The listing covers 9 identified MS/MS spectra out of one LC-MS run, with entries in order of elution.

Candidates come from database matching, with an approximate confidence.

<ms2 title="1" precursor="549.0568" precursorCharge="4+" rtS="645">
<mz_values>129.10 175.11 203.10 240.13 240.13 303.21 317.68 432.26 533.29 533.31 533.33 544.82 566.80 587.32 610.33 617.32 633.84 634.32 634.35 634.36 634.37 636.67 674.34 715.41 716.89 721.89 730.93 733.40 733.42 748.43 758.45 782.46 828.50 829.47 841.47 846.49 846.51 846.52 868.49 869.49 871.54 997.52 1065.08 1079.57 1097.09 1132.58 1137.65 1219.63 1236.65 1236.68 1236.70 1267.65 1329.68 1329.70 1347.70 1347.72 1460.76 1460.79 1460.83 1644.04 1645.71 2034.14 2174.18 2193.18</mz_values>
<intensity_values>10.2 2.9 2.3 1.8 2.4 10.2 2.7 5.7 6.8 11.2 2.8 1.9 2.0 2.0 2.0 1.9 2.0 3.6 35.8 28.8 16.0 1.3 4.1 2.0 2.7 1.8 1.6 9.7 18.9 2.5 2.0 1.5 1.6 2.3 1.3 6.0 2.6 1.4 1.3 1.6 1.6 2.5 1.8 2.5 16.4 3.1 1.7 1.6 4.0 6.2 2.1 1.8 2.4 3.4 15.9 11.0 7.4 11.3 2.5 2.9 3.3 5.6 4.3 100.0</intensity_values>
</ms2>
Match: GTKTTIRLM(ox)NSQLVTTEKR (confidence 0.99)
Precursor mass error: +1.5 ppm
Bonds covered: 9 of 18
Annotated peaks: 634.35 = y5, 733.42 = y6, 1347.70 = b12, 1460.79 = b13, 533.31 = y4, 303.21 = y2, 432.26 = y3, 1329.70 = b12-H2O, 317.68 = y5++, 846.51 = y7, 829.47 = y7-NH3, 758.45 = b7, 715.41 = y6-H2O, 610.33 = b11++, 617.32 = y5-NH3, 721.89 = b13-H2O++, 871.54 = b8, 828.50 = y7-H2O, 1219.63 = b11

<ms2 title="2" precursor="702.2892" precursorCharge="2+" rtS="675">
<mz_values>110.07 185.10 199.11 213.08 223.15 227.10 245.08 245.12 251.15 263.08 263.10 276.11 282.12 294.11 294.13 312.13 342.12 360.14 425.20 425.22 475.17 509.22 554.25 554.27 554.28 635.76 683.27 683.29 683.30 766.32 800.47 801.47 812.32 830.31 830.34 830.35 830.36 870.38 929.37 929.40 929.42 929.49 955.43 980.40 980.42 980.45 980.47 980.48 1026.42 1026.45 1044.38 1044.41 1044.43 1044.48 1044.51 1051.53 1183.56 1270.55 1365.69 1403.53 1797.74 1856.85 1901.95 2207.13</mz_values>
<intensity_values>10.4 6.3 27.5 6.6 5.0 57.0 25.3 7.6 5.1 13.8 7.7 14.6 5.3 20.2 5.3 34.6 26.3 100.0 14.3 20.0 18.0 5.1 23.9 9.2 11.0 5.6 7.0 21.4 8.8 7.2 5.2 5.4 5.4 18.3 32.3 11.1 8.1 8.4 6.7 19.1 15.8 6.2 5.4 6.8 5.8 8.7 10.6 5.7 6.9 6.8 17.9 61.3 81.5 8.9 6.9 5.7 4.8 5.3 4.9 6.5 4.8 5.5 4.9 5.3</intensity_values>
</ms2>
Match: SSHLEEM(ox)VDPED (confidence 0.99)
Precursor mass error: +5.7 ppm
Bonds covered: 9 of 11
Annotated peaks: 360.14 = y3, 1044.43 = b9, 227.10 = internal-PE, 312.13 = b3, 830.34 = b7, 199.11 = internal-PE-CO, 342.12 = y3-H2O, 245.08 = y2-H2O, 554.25 = b5, 294.11 = b3-H2O, 425.22 = b4, 929.40 = b8, 475.17 = y4, 263.08 = y2, 110.07 = imm. H, 683.30 = b6, 1026.42 = b9-H2O, 635.76 = b11++, 812.32 = b7-H2O, 1270.55 = b11, 251.15 = internal-HL

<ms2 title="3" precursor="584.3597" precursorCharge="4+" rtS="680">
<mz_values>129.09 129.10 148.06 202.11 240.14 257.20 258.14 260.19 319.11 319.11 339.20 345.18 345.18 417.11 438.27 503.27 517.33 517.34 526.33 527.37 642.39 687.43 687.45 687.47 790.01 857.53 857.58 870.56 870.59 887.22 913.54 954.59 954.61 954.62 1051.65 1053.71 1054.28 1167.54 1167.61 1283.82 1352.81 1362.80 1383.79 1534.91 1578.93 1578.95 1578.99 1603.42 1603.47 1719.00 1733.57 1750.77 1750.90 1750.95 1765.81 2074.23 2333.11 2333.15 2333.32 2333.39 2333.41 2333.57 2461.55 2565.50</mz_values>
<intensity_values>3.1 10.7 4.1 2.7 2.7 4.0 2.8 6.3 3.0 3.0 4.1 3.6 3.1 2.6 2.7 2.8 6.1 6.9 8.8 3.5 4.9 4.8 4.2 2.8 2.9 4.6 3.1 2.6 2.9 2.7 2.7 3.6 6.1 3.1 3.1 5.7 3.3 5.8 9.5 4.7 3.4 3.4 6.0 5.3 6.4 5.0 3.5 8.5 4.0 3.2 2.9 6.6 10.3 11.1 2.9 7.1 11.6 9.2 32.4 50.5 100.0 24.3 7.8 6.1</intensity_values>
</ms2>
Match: KEKAEKLKQSLPPGLAVKELK (confidence 0.90)
Precursor mass error: +2.2 ppm
Bonds covered: 9 of 20
Annotated peaks: 526.33 = y10++, 517.34 = y4, 260.19 = y2, 517.33 = y10-H2O++, 954.61 = y9, 1534.91 = b14, 642.39 = b11++, 857.53 = y8, 687.45 = y6, 1362.80 = b12-H2O, 1719.00 = b16, 1051.65 = y10, 258.14 = b2

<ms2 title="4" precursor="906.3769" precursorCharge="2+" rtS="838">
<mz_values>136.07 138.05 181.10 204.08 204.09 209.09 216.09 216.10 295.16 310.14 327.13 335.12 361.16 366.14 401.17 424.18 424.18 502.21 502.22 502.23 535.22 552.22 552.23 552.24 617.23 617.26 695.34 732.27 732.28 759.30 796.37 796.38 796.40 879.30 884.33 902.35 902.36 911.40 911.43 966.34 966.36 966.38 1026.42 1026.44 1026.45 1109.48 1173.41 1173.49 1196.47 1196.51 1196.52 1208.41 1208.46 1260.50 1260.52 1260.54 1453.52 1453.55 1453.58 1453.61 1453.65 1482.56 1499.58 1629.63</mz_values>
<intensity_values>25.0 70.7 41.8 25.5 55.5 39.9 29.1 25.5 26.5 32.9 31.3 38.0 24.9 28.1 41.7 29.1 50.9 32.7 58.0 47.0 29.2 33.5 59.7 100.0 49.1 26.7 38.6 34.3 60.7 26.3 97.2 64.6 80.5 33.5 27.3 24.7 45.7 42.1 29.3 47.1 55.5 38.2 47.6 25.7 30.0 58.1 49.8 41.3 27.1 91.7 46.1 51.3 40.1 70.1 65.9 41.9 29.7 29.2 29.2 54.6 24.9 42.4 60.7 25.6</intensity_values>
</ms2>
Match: (pyro)-QPTNQSM(ox)DDTREDIY (confidence 0.99)
Precursor mass error: +4.2 ppm
Bonds covered: 10 of 14
Annotated peaks: 552.24 = b5, 1196.51 = y10-CH4SO, 1260.50 = y10, 796.38 = y6, 1499.58 = b13-H2O, 1109.48 = y9-CH4SO, 424.18 = b4, 911.40 = y7, 181.10 = a2, 1173.49 = y9, 209.09 = b2, 695.34 = y5, 310.14 = b3, 1453.58 = b13-CH4SO, 535.22 = b5-NH3, 295.16 = y2, 759.30 = b13++, 1026.44 = y8, 136.07 = imm. Y

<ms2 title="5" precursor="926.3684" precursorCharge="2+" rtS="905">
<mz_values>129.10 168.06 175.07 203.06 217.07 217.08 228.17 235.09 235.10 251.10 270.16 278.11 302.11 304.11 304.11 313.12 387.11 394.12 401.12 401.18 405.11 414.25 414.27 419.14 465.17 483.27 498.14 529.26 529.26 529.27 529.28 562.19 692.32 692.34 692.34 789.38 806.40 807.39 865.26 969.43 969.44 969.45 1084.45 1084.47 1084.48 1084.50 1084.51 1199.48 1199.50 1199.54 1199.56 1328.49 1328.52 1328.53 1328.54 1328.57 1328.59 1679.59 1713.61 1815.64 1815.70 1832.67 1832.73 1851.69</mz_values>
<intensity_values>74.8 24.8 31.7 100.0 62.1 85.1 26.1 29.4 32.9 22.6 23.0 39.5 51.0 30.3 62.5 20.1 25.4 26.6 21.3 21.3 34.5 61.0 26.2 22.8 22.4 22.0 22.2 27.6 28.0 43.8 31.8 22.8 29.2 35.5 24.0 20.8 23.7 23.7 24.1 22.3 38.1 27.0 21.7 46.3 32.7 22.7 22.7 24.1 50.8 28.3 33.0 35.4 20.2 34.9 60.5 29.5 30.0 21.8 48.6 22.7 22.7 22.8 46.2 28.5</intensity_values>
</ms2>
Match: KVWDYNYDDESDSDT (confidence 0.99)
Precursor mass error: +5.6 ppm
Bonds covered: 9 of 14
Annotated peaks: 217.08 = y2-H2O, 304.11 = y3-H2O, 414.25 = b3, 1328.54 = b10, 1199.50 = b9, 1084.47 = b8, 529.27 = b4, 969.44 = b7, 235.10 = y2, 228.17 = b2, 865.26 = y8-H2O, 692.34 = b5, 419.14 = y4-H2O, 401.18 = internal-VWD

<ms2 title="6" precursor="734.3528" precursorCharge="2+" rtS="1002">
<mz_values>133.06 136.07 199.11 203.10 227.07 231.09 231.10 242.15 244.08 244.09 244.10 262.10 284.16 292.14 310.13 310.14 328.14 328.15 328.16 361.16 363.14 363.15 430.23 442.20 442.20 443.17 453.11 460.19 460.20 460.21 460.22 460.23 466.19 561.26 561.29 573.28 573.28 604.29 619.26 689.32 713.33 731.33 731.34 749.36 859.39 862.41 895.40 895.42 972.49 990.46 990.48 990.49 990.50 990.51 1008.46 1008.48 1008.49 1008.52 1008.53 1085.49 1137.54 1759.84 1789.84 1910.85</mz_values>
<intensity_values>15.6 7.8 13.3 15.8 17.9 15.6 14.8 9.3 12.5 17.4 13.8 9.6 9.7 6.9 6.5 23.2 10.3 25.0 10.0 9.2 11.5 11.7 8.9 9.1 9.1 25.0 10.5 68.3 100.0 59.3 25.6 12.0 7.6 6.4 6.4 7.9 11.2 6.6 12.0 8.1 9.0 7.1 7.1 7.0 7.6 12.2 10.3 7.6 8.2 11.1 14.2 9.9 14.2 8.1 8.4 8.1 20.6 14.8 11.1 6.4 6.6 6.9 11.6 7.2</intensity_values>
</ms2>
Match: STLQSSYQIPTEN (confidence 0.99)
Precursor mass error: +1.5 ppm
Bonds covered: 7 of 12
Annotated peaks: 460.20 = y4, 328.15 = internal-PTE, 443.17 = y4-NH3, 1008.49 = b9, 133.06 = y1, 244.10 = y2-H2O, 363.15 = y3, 573.28 = y5, 990.49 = b9-H2O, 284.16 = b3-H2O, 262.10 = y2, 442.20 = y4-H2O, 430.23 = b4, 136.07 = imm. Y, 895.42 = b8, 466.19 = internal-QSSY, 749.36 = b7-H2O, 604.29 = b6

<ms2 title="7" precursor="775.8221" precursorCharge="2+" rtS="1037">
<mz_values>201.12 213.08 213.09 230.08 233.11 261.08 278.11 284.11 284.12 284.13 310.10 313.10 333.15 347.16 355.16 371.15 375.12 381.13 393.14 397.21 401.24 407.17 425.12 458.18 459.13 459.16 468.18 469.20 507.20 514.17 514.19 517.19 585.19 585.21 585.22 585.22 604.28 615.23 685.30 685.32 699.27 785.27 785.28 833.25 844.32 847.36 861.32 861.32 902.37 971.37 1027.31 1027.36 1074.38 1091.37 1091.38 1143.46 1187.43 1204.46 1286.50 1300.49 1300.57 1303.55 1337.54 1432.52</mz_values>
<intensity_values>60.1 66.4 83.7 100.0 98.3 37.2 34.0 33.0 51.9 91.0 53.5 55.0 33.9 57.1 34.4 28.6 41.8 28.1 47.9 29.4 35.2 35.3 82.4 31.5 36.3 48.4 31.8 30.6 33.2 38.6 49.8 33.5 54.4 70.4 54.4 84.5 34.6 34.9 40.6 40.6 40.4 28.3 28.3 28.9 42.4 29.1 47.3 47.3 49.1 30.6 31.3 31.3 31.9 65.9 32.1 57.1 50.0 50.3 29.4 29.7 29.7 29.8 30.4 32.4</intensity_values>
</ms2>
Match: DDPDAANYNDINDV (confidence 0.90)
Precursor mass error: +8.2 ppm
Bonds covered: 6 of 13
Annotated peaks: 233.11 = y2, 347.16 = y3, 585.22 = b6, 1204.46 = b11, 1187.43 = b11-NH3, 844.32 = b8-H2O, 699.27 = b7, 514.17 = b5, 1091.38 = b10, 1074.38 = b10-NH3, 1303.55 = y12-NH3, 1300.49 = b12-H2O

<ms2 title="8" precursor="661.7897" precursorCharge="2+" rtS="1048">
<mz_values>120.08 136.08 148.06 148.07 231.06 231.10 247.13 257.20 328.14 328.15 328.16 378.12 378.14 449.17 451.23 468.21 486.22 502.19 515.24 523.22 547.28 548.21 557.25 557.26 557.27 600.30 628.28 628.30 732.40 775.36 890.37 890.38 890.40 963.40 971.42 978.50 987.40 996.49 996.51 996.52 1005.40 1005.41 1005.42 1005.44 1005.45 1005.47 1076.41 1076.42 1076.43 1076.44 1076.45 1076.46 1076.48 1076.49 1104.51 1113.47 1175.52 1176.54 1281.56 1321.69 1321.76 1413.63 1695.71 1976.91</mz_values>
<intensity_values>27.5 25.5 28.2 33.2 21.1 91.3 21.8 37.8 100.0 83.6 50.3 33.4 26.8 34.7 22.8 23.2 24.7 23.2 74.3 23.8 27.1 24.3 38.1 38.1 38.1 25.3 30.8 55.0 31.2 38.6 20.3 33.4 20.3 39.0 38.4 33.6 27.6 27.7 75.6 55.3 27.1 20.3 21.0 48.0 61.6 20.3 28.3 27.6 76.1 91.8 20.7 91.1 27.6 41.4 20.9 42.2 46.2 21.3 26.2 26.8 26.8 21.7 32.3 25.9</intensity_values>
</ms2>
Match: (ac)-ADKEAAFDDAVE (confidence 0.99)
Precursor mass error: -1.9 ppm
Bonds covered: 8 of 11
Annotated peaks: 1175.52 = b11, 1076.49 = y10-H2O, 775.36 = b7, 557.26 = b5, 628.28 = b6, 148.06 = y1, 987.40 = b9-H2O, 120.08 = imm. F, 600.30 = a6, 486.22 = b4, 468.21 = b4-H2O, 247.13 = y2, 1076.45 = b10, 1005.41 = b9, 890.40 = b8

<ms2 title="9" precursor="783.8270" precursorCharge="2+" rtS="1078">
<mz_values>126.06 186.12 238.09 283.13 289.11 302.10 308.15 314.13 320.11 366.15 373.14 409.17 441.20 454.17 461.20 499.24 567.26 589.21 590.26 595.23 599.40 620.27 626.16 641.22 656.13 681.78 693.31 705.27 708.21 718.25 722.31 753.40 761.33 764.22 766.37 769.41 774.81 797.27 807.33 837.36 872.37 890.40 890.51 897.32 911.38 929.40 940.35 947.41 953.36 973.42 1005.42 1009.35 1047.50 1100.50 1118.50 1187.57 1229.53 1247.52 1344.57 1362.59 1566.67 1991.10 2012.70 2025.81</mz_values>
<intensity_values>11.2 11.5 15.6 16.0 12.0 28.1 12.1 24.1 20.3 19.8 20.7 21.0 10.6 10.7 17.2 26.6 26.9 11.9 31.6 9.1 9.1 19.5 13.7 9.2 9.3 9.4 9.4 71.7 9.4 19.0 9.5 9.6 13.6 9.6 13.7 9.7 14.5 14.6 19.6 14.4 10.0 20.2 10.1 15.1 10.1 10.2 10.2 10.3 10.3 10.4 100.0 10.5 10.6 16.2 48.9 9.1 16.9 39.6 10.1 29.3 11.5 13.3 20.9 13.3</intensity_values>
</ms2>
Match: DGKPTDFEDLEDGE (confidence 0.99)
Precursor mass error: +1.6 ppm
Bonds covered: 8 of 13
Annotated peaks: 1005.42 = b9, 705.27 = internal-PTDFED, 1118.50 = b10, 1247.52 = b11, 1362.59 = b12, 302.10 = y3-H2O, 499.24 = b5, 314.13 = internal-PTD, 320.11 = y3, 890.40 = b8, 1229.53 = b11-H2O, 1100.50 = b10-H2O, 283.13 = b3-H2O, 774.81 = p-H2O++, 761.33 = b7, 953.36 = y8, 1344.57 = b12-H2O, 872.37 = b8-H2O, 681.78 = b12++

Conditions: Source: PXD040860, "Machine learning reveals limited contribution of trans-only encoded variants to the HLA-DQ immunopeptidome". The biological material was derived from Homo sapiens. No protease step here; the peptides were measured undigested. Source instrument: TripleTOF 5600.